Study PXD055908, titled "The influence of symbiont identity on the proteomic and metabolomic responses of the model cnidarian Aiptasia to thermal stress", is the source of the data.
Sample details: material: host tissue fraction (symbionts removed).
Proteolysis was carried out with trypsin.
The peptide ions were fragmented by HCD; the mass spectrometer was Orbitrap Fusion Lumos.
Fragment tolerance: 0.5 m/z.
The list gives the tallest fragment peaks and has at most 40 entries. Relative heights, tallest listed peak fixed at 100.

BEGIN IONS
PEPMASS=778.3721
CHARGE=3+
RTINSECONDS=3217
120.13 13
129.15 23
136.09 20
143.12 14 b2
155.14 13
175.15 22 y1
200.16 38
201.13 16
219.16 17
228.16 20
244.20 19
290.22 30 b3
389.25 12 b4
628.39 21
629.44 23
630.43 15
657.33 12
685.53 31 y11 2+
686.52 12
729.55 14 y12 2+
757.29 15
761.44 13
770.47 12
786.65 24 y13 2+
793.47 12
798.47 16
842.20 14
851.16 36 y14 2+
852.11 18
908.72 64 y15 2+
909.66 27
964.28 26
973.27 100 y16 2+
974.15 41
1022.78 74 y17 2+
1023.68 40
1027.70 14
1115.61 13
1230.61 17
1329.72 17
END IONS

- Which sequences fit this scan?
  AAM(+15.99)VEDENSQLEAEIERLNR (99%)

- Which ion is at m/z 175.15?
  m/z: 175.15 | Ion: y1 | Description: the last residue (R), charge 1+

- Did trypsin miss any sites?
  1, namely after R17.

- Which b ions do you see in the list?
  b2, b3 and b4.

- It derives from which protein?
  Uncharacterized protein (A0A913WWE5), residues 625 to 644.